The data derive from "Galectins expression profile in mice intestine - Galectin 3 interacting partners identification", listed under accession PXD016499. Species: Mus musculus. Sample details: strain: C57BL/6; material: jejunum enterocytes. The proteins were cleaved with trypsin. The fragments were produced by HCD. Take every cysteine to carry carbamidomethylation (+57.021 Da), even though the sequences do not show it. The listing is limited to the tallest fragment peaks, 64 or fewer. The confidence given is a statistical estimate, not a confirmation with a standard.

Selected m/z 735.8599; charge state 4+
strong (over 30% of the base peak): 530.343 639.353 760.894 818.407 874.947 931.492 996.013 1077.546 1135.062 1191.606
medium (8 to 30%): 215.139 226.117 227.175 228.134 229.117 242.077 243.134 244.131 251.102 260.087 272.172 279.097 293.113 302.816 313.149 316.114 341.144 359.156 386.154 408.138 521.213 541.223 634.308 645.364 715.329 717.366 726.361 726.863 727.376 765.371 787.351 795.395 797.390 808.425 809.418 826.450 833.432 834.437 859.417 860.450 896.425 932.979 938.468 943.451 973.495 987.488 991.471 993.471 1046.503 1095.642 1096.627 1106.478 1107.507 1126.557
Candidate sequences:
* AEDGSVIDYELIDQDARELYDAGVKR: 99%
Mods: none | Elemental formula: C126H198N34O47 | Matched intensity: 71% | Backbone bonds with an ion: 13 of 25 | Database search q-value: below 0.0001 | From protein: Annexin A2 (Anxa2, P07356) | Position in protein: 180-205 | Species: Mus musculus | Observed mass: 2939.410 Da | Order not shown by the fragments: A1-D3, G4-V6, Q14-D15, A16-L19, A22-R26
Marked peaks: 530.343 y5; 645.364 y6 +D; 808.425 y7 +Y; 639.353 y11^2; 760.894 y13^2 +QD; 818.407 y14^2 +D; 874.947 y15^2 +I; 931.492 y16^2 +L; 996.013 y17^2 +E; 1077.546 y18^2 +Y; 1135.062 y19^2 +D; 1191.606 y20^2 +I; 316.114 b3 +AED; 787.351 b8; 987.488 y17-NH3^2; 1126.557 y19-NH3^2; 541.223 b6-H2O; 215.139 int EL-CO; 226.117 int GSV-H2O; 227.175 int LI; 228.134 int AGV; 229.117 int ID; 242.077 int DGS-H2O; 243.134 int EL; 244.131 int GSV; 251.102 int DY-CO; 260.087 int DGS; 279.097 int DY; 293.113 int YE; 359.156 int DGSV; 408.138 int DYE